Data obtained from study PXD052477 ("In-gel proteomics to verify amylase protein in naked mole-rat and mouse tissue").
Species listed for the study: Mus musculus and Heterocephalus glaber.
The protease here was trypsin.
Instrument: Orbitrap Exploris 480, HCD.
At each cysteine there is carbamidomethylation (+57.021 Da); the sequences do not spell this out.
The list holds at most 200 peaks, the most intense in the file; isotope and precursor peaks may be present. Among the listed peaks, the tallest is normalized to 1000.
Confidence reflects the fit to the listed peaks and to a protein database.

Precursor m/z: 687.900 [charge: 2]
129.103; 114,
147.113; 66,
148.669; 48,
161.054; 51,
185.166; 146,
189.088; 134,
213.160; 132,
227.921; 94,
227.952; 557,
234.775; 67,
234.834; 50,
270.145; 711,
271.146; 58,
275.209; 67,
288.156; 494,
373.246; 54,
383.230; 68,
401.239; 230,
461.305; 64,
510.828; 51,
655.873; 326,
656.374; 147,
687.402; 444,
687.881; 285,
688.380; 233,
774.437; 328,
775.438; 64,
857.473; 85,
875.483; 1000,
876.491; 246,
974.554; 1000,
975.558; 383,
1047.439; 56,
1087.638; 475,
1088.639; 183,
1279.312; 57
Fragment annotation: 129.103 y1-18, 147.113 y1, 185.166 internal-VI-28, 189.088 b2, 213.160 internal-VI, 270.145 b3-18, 271.146 b3-18+i, 275.209 y2, 288.156 b3, 373.246 a4, 383.230 b4-18, 401.239 b4, 461.305 y4, 774.437 y7, 775.438 y7+i, 857.473 y8-18, 875.483 y8, 876.491 y8+i, 974.554 y9, 975.558 y9+i, 1087.638 y10, 1088.639 y10+i
Plausible peptides: {"TSVIVTSPESVKK": 0.99}
Modifications: none
Elemental formula: C60H107N15O21
Monoisotopic mass: 1373.7766 Da
Matched intensity: 71%
Residues whose order the peaks leave open: T1-S2, S7-E9, S10-V11